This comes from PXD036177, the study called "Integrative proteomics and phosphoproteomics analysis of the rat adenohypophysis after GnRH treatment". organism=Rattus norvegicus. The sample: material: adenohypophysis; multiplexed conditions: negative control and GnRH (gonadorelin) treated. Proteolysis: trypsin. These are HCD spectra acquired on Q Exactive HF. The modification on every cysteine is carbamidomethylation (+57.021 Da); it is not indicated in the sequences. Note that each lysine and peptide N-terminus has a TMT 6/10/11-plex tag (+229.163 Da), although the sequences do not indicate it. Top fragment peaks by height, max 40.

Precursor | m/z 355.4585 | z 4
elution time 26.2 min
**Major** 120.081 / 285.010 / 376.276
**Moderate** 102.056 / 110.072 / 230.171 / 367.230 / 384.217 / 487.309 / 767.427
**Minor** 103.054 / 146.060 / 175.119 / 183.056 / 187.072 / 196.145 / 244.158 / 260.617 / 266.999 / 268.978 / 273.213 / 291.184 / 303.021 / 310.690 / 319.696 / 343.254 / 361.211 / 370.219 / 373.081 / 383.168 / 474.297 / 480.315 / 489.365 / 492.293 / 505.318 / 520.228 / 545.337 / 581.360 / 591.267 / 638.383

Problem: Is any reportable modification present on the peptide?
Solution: No modifications to list.

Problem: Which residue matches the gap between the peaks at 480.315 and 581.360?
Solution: The spacing of 101.045 matches threonine (T), whose residue mass is 101.048.

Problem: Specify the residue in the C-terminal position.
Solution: Lysine [K].

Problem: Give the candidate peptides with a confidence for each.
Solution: HLTGEFEK
Confidence: 99%

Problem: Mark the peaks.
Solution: immonium E at 102.056; immonium H at 110.072; immonium F at 120.081; int. GE at 187.072; intact tag at 230.171; y2-H2O(2+) at 244.158; b3(2+) at 291.184; b4-H2O(2+) at 310.690; b4(2+) at 319.696; b1 at 367.230; y1 at 376.276; b5(2+) at 384.217; b2 at 480.315; y2-H2O at 487.309; y2 at 505.318; b3 at 581.360; b4 at 638.383; b5 at 767.427

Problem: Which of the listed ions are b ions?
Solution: b1, b2, b3, b4 and b5.